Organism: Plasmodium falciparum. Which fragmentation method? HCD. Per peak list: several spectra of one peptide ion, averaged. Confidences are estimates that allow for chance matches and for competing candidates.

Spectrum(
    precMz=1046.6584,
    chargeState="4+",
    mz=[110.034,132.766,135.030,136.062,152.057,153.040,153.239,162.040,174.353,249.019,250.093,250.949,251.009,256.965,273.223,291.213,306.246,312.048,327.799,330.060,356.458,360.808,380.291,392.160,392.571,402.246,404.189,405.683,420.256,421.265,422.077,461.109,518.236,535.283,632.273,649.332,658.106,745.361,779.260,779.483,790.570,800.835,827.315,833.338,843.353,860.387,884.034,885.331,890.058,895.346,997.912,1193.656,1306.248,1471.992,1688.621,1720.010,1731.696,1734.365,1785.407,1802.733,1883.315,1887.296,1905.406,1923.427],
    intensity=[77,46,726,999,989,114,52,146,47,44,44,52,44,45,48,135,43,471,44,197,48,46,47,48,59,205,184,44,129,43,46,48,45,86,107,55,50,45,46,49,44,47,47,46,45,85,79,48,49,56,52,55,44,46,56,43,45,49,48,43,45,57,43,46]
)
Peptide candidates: {"(+144.10)-SGDNNIDEDDNNNDHK(+144.10)S(+79.97)EDNS(+79.97)IGEDDNNNDEK(+144.10)": "90%"}
Elemental formula: C147[13C]9H241N48[15N]3O80P2
Share of listed intensity explained: 17%
Source protein: Probable ATP-dependent helicase PF08_0048 (PF08_0048, C0H4W3)
Protein positions: 360-391
Species: Plasmodium falciparum
Stretches of unproven order: S1-D3, E8-N28
Marked peaks:
y1: 291.213
y2-H2O: 402.246
b3: 404.189
y2: 420.256
y2 13C: 421.265
b4: 518.236
y3: 535.283
b5: 632.273
y4: 649.332
b6: 745.361
b7-NH3: 843.353
b7: 860.387